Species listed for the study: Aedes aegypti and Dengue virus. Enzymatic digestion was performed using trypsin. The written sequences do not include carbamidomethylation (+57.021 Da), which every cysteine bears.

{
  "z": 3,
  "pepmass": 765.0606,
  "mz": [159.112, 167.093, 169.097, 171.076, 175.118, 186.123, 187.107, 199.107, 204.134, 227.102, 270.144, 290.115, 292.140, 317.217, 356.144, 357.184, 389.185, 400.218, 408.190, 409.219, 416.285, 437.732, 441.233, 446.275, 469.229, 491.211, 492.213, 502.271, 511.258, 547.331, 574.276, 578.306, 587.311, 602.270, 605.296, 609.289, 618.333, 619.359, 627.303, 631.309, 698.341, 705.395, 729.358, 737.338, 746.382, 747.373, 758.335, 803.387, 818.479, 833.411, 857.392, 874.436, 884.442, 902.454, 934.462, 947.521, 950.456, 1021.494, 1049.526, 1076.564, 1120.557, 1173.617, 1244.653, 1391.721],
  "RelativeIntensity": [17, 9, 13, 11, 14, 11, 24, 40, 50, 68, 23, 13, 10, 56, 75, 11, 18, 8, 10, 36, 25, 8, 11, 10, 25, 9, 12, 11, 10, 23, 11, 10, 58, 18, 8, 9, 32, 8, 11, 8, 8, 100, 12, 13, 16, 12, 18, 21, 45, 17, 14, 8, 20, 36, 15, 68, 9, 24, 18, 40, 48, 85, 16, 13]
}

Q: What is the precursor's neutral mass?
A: That works out to 2292.160 Da: (m/z − 1.00728) × 3.

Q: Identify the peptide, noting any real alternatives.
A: VSTSQGDKVFAPEEISAMVLGK, confident, 99%

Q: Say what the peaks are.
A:
159.11 → y3^2
169.10 → b2-H2O
186.12 → y2-H2O
187.11 → b2
199.11 → PE-CO internal
204.13 → y2
227.10 → PE internal
270.14 → b3-H2O
290.12 → SAM internal
317.22 → y3
356.14 → PEE internal
389.19 → SAMV internal
400.22 → GDKV internal
416.29 → y4
446.28 → KVFA internal
469.23 → PEEI internal
547.33 → y5
578.31 → y11-H2O^2
587.31 → y11^2
705.40 → y7
803.39 → b8
818.48 → y8
884.44 → b9-H2O
902.45 → b9
947.52 → y9
1049.53 → b10
1076.56 → y10
1120.56 → b11
1173.62 → y11
1244.65 → y12
1391.72 → y13

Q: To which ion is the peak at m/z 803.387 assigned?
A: Ion b8 is the peak at m/z 803.387: the first 8 residues (VSTSQGDK), charge 1+.

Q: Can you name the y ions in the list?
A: y2, y3, y4, y5, y7, y8, y9, y10, y11, y12 and y13.

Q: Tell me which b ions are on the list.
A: b2, b8, b9, b10 and b11.

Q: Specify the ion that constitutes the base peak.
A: Assignment for m/z 705.395: y7, i.e. the last 7 residues (SAMVLGK), charge 1+.